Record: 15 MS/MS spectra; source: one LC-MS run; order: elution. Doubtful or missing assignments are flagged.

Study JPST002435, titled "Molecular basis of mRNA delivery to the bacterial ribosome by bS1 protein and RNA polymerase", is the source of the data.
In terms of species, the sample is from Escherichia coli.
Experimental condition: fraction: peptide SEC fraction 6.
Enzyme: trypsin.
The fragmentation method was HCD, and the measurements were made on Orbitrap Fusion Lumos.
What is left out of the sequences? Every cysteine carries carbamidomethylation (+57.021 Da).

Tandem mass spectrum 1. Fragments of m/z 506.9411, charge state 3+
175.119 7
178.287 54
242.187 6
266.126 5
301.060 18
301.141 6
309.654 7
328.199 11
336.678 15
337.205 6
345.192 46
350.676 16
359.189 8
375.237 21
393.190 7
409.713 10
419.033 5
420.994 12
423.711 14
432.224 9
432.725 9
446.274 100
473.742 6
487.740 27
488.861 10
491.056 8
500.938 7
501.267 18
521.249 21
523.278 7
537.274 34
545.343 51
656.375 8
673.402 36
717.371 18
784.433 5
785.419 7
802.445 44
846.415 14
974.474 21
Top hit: GPTHQPVEQVASLR
ID confidence: 0.99
Annotated peaks:
175.119 7 y1+
178.287 54 unassigned
242.187 6 unassigned
266.126 5 internal-HQ
301.060 18 unassigned
301.141 6 b6-NH3++
309.654 7 b6++
328.199 11 y6-H2O++
336.678 15 unassigned
337.205 6 y6++
345.192 46 unassigned
350.676 16 b7-NH3++
359.189 8 b7++
375.237 21 y3+
393.190 7 b4+
409.713 10 unassigned
419.033 5 unassigned
420.994 12 unassigned
423.711 14 b8++
432.224 9 unassigned
432.725 9 unassigned
446.274 100 y4+
473.742 6 unassigned
487.740 27 b9++
488.861 10 unassigned
491.056 8 unassigned
500.938 7 p-H2O+++
501.267 18 p-NH3+++
521.249 21 b5+
523.278 7 unassigned
537.274 34 b10++
545.343 51 y5+
656.375 8 y6-NH3+
673.402 36 y6+
717.371 18 b7+
784.433 5 y7-H2O+
785.419 7 y7-NH3+
802.445 44 y7+
846.415 14 b8+
974.474 21 b9+

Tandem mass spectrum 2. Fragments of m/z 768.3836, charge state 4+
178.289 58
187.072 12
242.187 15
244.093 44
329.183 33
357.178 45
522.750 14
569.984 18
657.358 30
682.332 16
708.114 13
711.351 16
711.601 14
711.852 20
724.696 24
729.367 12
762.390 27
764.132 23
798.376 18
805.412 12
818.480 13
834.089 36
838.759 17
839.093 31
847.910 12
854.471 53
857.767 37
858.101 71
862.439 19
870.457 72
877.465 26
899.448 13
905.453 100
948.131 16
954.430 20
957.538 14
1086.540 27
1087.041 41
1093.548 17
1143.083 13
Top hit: DAGIE[Methyl]ASQIGYVNAHGTSTPAGDKAEAQAVK
ID confidence: 0.35
Annotated peaks:
178.289 58 unassigned
187.072 12 b2+
242.187 15 unassigned
244.093 44 b3+
329.183 33 a4+
357.178 45 b4+
522.750 14 unassigned
569.984 18 unassigned
657.358 30 unassigned
682.332 16 unassigned
708.114 13 unassigned
711.351 16 unassigned
711.601 14 unassigned
711.852 20 unassigned
724.696 24 y22+++
729.367 12 unassigned
762.390 27 y23+++
764.132 23 p-NH3++++
798.376 18 unassigned
805.412 12 unassigned
818.480 13 unassigned
834.089 36 y25+++
838.759 17 unassigned
839.093 31 unassigned
847.910 12 unassigned
854.471 53 unassigned
857.767 37 y26+++
858.101 71 y26+++ 13C
862.439 19 unassigned
870.457 72 unassigned
877.465 26 unassigned
899.448 13 b9+
905.453 100 y27+++
948.131 16 unassigned
954.430 20 unassigned
957.538 14 unassigned
1086.540 27 y22++
1087.041 41 y22++ 13C
1093.548 17 unassigned
1143.083 13 y23++

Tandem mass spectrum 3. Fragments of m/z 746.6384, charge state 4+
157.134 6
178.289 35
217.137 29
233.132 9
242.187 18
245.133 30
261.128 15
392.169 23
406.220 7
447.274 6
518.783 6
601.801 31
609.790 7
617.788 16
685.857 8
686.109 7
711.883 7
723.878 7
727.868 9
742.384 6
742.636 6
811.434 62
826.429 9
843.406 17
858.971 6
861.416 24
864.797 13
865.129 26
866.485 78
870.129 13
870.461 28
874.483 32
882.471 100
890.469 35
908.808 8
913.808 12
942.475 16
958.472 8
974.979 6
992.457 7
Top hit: no confident match

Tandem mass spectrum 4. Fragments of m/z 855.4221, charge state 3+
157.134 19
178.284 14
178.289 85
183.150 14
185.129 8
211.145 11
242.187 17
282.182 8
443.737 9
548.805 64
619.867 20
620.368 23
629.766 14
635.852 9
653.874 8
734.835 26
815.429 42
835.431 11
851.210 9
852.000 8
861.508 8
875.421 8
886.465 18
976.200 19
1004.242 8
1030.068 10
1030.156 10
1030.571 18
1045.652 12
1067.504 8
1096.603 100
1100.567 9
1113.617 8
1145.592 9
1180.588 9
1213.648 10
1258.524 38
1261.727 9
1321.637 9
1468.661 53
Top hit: IHLDASMSCAGDPIPLAPETVAE[Methyl]R
ID confidence: 0.20
Alternatives: IHLDASMSCAGDPIPLAPE[Methyl]TVAER (0.20)
These differ only in where the modification sits.
Annotated peaks for the leading candidate:
157.134 19 internal-LA-CO
178.284 14 unassigned
178.289 85 unassigned
183.150 14 internal-PI-CO
185.129 8 internal-LA
211.145 11 internal-PI
242.187 17 unassigned
282.182 8 internal-PLA
443.737 9 y8++
548.805 64 y10++
619.867 20 unassigned
620.368 23 unassigned
629.766 14 b12++
635.852 9 unassigned
653.874 8 y12++
734.835 26 b14++
815.429 42 y7+
835.431 11 unassigned
851.210 9 unassigned
852.000 8 unassigned
861.508 8 unassigned
875.421 8 b17++
886.465 18 y8+
976.200 19 unassigned
1004.242 8 unassigned
1030.068 10 unassigned
1030.156 10 unassigned
1030.571 18 unassigned
1045.652 12 unassigned
1067.504 8 unassigned
1096.603 100 y10+
1100.567 9 unassigned
1113.617 8 unassigned
1145.592 9 unassigned
1180.588 9 unassigned
1213.648 10 unassigned
1258.524 38 b12+
1261.727 9 unassigned
1321.637 9 unassigned
1468.661 53 b14+

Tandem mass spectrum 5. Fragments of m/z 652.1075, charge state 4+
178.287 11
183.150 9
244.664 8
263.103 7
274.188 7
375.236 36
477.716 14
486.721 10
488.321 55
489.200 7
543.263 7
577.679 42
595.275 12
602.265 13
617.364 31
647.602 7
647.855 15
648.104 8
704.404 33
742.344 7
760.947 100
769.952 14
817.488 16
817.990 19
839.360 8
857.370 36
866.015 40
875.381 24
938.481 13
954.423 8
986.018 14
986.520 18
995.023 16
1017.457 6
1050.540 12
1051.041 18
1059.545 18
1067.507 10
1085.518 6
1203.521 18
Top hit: EEKPEFDPILLRPVD[Dehydrated]DLELTVR
ID confidence: 0.20
Alternatives: EEKPEFDPILLRPVDD[Dehydrated]LELTVR (0.20)
These differ only in where the modification sits.
Annotated peaks for the leading candidate:
178.287 11 unassigned
183.150 9 unassigned
244.664 8 y4++
263.103 7 internal-FD
274.188 7 y2+
375.236 36 y3+
477.716 14 b8-H2O++
486.721 10 b8++
488.321 55 y4+
489.200 7 internal-PEFD
543.263 7 b9++
577.679 42 y15+++
595.275 12 b5-H2O+
602.265 13 unassigned
617.364 31 y5+
647.602 7 p-H2O++++
647.855 15 p-H2O++++ 13C
648.104 8 p-H2O++++ 13C2
704.404 33 y12++
742.344 7 b6-H2O+
760.947 100 y13++
769.952 14 unassigned
817.488 16 y14++
817.990 19 y14++ 13C
839.360 8 unassigned
857.370 36 b7-H2O+
866.015 40 y15++
875.381 24 b7+
938.481 13 b16++
954.423 8 b8-H2O+
986.018 14 b17-H2O++
986.520 18 b17-NH3++
995.023 16 b17++
1017.457 6 unassigned
1050.540 12 b18-H2O++
1051.041 18 b18-NH3++
1059.545 18 b18++
1067.507 10 b9-H2O+
1085.518 6 b9+
1203.521 18 unassigned

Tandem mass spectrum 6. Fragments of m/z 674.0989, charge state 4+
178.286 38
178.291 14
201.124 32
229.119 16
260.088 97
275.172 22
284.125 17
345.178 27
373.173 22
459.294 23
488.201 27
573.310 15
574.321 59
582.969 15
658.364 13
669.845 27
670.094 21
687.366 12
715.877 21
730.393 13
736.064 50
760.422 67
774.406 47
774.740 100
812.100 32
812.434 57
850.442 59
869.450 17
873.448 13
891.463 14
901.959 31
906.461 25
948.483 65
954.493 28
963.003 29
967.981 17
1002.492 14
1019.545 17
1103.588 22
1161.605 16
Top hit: none found

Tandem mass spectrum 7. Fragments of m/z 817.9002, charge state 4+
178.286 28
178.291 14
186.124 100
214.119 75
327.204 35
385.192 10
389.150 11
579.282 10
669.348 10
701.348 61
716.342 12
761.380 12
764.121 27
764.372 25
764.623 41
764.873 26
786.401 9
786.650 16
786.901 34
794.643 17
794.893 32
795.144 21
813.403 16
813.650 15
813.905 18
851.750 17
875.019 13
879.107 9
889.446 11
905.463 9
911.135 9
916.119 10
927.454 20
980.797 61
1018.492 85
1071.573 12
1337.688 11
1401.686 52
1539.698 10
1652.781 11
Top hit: NVICDIDGVLMHDNVAVPGAAEFLHGIM[Oxidation]DK with an M+2 precursor
ID confidence: 0.55
Annotated peaks:
178.286 28 unassigned
178.291 14 unassigned
186.124 100 a2+
214.119 75 b2+
327.204 35 b3+
385.192 10 unassigned
389.150 11 internal-ICD
579.282 10 y5+
669.348 10 y13-CH4SO++
701.348 61 y13++
716.342 12 y6+
761.380 12 unassigned
764.121 27 y28++++
764.372 25 y28++++ 13C
764.623 41 y28++++ 13C2
764.873 26 y28++++ 13C3
786.401 9 y15++
786.650 16 unassigned
786.901 34 y15++ 13C
794.643 17 unassigned
794.893 32 unassigned
795.144 21 unassigned
813.403 16 unassigned
813.650 15 unassigned
813.905 18 unassigned
851.750 17 unassigned
875.019 13 unassigned
879.107 9 unassigned
889.446 11 unassigned
905.463 9 unassigned
911.135 9 unassigned
916.119 10 unassigned
927.454 20 y26+++
980.797 61 y27+++
1018.492 85 y28+++
1071.573 12 unassigned
1337.688 11 y13-CH4SO+
1401.686 52 y13+
1539.698 10 unassigned
1652.781 11 unassigned

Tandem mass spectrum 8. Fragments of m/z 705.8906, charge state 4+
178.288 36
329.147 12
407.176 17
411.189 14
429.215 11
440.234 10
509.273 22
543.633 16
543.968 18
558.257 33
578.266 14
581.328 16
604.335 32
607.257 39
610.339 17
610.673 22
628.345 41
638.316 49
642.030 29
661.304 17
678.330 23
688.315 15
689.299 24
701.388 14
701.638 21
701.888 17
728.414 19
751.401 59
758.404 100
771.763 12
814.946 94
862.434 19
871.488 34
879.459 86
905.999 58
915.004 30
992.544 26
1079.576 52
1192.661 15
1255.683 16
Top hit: unknown

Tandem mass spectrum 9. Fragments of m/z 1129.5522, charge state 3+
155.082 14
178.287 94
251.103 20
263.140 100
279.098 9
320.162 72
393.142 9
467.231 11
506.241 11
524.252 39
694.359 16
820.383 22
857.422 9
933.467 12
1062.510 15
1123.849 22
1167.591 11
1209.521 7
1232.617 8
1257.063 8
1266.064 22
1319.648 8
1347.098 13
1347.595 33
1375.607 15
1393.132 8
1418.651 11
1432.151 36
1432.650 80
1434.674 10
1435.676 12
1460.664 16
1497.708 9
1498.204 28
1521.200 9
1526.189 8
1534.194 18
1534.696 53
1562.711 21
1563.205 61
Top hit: KMDAFIQYGIVAGVQAMQDSGLEITEENATR with an M+1 precursor
ID confidence: 0.50
Alternatives: KMDAFIQYGIVAGVQ[Deamidated]AMQDSGLEITEENATR (0.30); KMDAFIQYGIVAGVQAMQ[Deamidated]DSGLEITEENATR (0.05)
Annotated peaks for the leading candidate:
155.082 14 unassigned
178.287 94 unassigned
251.103 20 unassigned
263.140 100 unassigned
279.098 9 unassigned
320.162 72 unassigned
393.142 9 unassigned
467.231 11 unassigned
506.241 11 unassigned
524.252 39 unassigned
694.359 16 unassigned
820.383 22 y7+
857.422 9 unassigned
933.467 12 y8+
1062.510 15 y9+
1123.849 22 unassigned
1167.591 11 b10+
1209.521 7 unassigned
1232.617 8 y11+
1257.063 8 unassigned
1266.064 22 unassigned
1319.648 8 y12+
1347.098 13 unassigned
1347.595 33 unassigned
1375.607 15 unassigned
1393.132 8 unassigned
1418.651 11 unassigned
1432.151 36 unassigned
1432.650 80 unassigned
1434.674 10 y13+
1435.676 12 y13+ 13C
1460.664 16 unassigned
1497.708 9 unassigned
1498.204 28 unassigned
1521.200 9 unassigned
1526.189 8 unassigned
1534.194 18 unassigned
1534.696 53 unassigned
1562.711 21 unassigned
1563.205 61 unassigned

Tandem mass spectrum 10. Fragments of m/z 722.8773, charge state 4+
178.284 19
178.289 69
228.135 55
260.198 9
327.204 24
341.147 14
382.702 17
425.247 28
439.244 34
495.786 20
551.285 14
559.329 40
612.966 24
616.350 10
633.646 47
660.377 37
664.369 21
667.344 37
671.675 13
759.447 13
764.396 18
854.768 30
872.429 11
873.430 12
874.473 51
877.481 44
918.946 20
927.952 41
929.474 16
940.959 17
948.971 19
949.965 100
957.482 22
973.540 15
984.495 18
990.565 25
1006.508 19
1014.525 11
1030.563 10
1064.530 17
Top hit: LNVPENPIIPYIEGDGIGVDVTPAMLK plus an aluminium ion in place of three protons (+23.958 Da), site not determined
ID confidence: 0.90
Annotated peaks:
178.284 19 unassigned
178.289 69 unassigned
228.135 55 b2+
260.198 9 y2+
327.204 24 b3+
341.147 14 internal-PEN
382.702 17 unassigned
425.247 28 unassigned
439.244 34 unassigned
495.786 20 unassigned
551.285 14 internal-PENPI
559.329 40 y5+
612.966 24 unassigned
616.350 10 unassigned
633.646 47 unassigned
660.377 37 y6+
664.369 21 internal-PENPII
667.344 37 b6+
671.675 13 unassigned
759.447 13 y7+
764.396 18 b7+
854.768 30 unassigned
872.429 11 unassigned
873.430 12 unassigned
874.473 51 y8+
877.481 44 b8+
918.946 20 unassigned
927.952 41 unassigned
929.474 16 unassigned
940.959 17 y18-H2O++
948.971 19 unassigned
949.965 100 y18++
957.482 22 unassigned
973.540 15 y9+
984.495 18 unassigned
990.565 25 b9+
1006.508 19 y19++
1014.525 11 unassigned
1030.563 10 y10+
1064.530 17 unassigned

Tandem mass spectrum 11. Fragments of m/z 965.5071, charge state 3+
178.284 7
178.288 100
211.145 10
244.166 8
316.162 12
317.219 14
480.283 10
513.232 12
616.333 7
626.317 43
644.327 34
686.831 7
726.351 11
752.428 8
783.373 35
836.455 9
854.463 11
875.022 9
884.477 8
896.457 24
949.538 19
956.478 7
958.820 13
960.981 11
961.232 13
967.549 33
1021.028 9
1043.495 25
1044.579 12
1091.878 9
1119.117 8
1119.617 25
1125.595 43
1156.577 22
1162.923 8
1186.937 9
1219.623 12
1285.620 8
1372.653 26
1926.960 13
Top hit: AATEGTIPLIPGISTVSELM[Oxidation]LGMDYGLK with an M+1 precursor
ID confidence: 0.90
Annotated peaks:
178.284 7 unassigned
178.288 100 unassigned
211.145 10 internal-IP
244.166 8 unassigned
316.162 12 unassigned
317.219 14 y3+
480.283 10 y4+
513.232 12 b6-H2O+
616.333 7 a7+
626.317 43 b7-H2O+
644.327 34 b7+
686.831 7 y12++
726.351 11 y6+
752.428 8 unassigned
783.373 35 y7+
836.455 9 b9-H2O+
854.463 11 b9+
875.022 9 unassigned
884.477 8 unassigned
896.457 24 y8+
949.538 19 b10-H2O+
956.478 7 unassigned
958.820 13 unassigned
960.981 11 unassigned
961.232 13 unassigned
967.549 33 b10+
1021.028 9 unassigned
1043.495 25 y9+
1044.579 12 unassigned
1091.878 9 unassigned
1119.117 8 unassigned
1119.617 25 unassigned
1125.595 43 y21++
1156.577 22 y10+
1162.923 8 unassigned
1186.937 9 unassigned
1219.623 12 unassigned
1285.620 8 y11+
1372.653 26 y12+
1926.960 13 y18+

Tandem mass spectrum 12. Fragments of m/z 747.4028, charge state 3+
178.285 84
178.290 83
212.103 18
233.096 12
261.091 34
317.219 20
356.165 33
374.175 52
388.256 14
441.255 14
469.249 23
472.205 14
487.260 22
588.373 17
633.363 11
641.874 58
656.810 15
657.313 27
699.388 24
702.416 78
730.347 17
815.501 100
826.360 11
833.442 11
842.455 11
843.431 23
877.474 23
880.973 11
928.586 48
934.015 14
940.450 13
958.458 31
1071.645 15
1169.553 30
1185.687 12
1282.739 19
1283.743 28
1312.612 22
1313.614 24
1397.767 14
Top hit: EMLIADGIDPNE[Methyl]LLNSLAAVK
ID confidence: 0.90
Annotated peaks:
178.285 84 unassigned
178.290 83 unassigned
212.103 18 internal-PN
233.096 12 a2+
261.091 34 b2+
317.219 20 y3+
356.165 33 b3-H2O+
374.175 52 b3+
388.256 14 y4+
441.255 14 unassigned
469.249 23 b4-H2O+
472.205 14 unassigned
487.260 22 b4+
588.373 17 y6+
633.363 11 y12-NH3++
641.874 58 y12++
656.810 15 unassigned
657.313 27 unassigned
699.388 24 y13++
702.416 78 y7+
730.347 17 b7+
815.501 100 y8+
826.360 11 unassigned
833.442 11 y16-NH3++
842.455 11 unassigned
843.431 23 b8+
877.474 23 y17++
880.973 11 unassigned
928.586 48 y9+
934.015 14 y18++
940.450 13 b9-H2O+
958.458 31 b9+
1071.645 15 y10+
1169.553 30 b11+
1185.687 12 y11+
1282.739 19 y12+
1283.743 28 y12+ 13C
1312.612 22 b12+
1313.614 24 b12+ 13C
1397.767 14 y13+

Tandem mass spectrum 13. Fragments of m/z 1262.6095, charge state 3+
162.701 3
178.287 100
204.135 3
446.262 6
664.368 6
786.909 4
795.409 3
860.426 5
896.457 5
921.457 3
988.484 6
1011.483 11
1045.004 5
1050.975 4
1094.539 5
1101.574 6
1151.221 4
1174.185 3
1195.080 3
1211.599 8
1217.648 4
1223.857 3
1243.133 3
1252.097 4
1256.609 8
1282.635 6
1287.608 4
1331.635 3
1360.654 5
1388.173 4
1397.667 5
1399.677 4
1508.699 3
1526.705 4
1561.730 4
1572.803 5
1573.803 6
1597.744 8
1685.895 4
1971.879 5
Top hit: GRVEEFAAQLGSDIVLQCDVAEDASIDTMFAELGK with an M+1 precursor
ID confidence: 0.90
Annotated peaks:
162.701 3 unassigned
178.287 100 unassigned
204.135 3 y2+
446.262 6 y4+
664.368 6 y6+
786.909 4 b15++
795.409 3 y7+
860.426 5 b8+
896.457 5 y8+
921.457 3 unassigned
988.484 6 b9+
1011.483 11 y9+
1045.004 5 b19++
1050.975 4 unassigned
1094.539 5 b20++
1101.574 6 b10+
1151.221 4 unassigned
1174.185 3 unassigned
1195.080 3 unassigned
1211.599 8 y11+
1217.648 4 unassigned
1223.857 3 unassigned
1243.133 3 unassigned
1252.097 4 b23++
1256.609 8 p-NH3+++
1282.635 6 y12+
1287.608 4 b24++
1331.635 3 unassigned
1360.654 5 b13+
1388.173 4 unassigned
1397.667 5 y13+
1399.677 4 unassigned
1508.699 3 y14-H2O+
1526.705 4 y14+
1561.730 4 unassigned
1572.803 5 b15+
1573.803 6 b15+ 13C
1597.744 8 y15+
1685.895 4 b16+
1971.879 5 y18+

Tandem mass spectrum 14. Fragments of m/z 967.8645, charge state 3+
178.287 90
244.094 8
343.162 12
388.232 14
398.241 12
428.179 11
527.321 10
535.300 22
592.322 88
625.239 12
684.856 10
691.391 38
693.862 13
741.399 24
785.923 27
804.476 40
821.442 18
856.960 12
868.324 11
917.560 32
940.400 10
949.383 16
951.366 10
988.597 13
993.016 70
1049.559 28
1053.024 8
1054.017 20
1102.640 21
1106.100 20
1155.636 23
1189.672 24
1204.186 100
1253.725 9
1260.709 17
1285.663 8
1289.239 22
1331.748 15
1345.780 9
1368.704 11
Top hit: IIGSGVGGITE[Methyl]TDATLAAASNAILVGFNVR
ID confidence: 0.25
Alternatives: IIGSGVGGITETD[Methyl]ATLAAASNAILVGFNVR (0.10)
These differ only in where the modification sits.
Annotated peaks for the leading candidate:
178.287 90 unassigned
244.094 8 unassigned
343.162 12 unassigned
388.232 14 y3+
398.241 12 unassigned
428.179 11 unassigned
527.321 10 b6+
535.300 22 y4+
592.322 88 y5+
625.239 12 unassigned
684.856 10 unassigned
691.391 38 y6+
693.862 13 unassigned
741.399 24 unassigned
785.923 27 unassigned
804.476 40 y7+
821.442 18 unassigned
856.960 12 unassigned
868.324 11 unassigned
917.560 32 y8+
940.400 10 unassigned
949.383 16 unassigned
951.366 10 unassigned
988.597 13 y9+
993.016 70 unassigned
1049.559 28 unassigned
1053.024 8 unassigned
1054.017 20 unassigned
1102.640 21 y10+
1106.100 20 unassigned
1155.636 23 unassigned
1189.672 24 y11+
1204.186 100 unassigned
1253.725 9 unassigned
1260.709 17 y12+
1285.663 8 b14+
1289.239 22 unassigned
1331.748 15 y13+
1345.780 9 unassigned
1368.704 11 b15-H2O+

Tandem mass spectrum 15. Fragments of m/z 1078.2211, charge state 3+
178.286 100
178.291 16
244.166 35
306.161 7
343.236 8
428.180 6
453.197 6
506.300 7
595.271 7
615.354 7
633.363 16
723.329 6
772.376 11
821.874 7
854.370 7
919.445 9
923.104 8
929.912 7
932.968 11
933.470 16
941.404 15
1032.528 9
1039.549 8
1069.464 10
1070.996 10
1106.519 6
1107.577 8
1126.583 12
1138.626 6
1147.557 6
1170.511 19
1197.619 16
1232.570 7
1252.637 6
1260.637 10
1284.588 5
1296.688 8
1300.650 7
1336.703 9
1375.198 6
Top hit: YLGTVVPGNDNFFAALNAAVASDGTFIYVPK with an M+1 precursor
ID confidence: 0.75
Annotated peaks:
178.286 100 unassigned
178.291 16 unassigned
244.166 35 y2+
306.161 7 unassigned
343.236 8 y3+
428.180 6 unassigned
453.197 6 unassigned
506.300 7 y4+
595.271 7 unassigned
615.354 7 b6-H2O+
633.363 16 b6+
723.329 6 unassigned
772.376 11 unassigned
821.874 7 unassigned
854.370 7 unassigned
919.445 9 unassigned
923.104 8 unassigned
929.912 7 unassigned
932.968 11 unassigned
933.470 16 unassigned
941.404 15 unassigned
1032.528 9 unassigned
1039.549 8 y9+
1069.464 10 unassigned
1070.996 10 unassigned
1106.519 6 unassigned
1107.577 8 unassigned
1126.583 12 y10+
1138.626 6 unassigned
1147.557 6 unassigned
1170.511 19 unassigned
1197.619 16 y11+
1232.570 7 unassigned
1252.637 6 unassigned
1260.637 10 unassigned
1284.588 5 unassigned
1296.688 8 y12+
1300.650 7 unassigned
1336.703 9 unassigned
1375.198 6 unassigned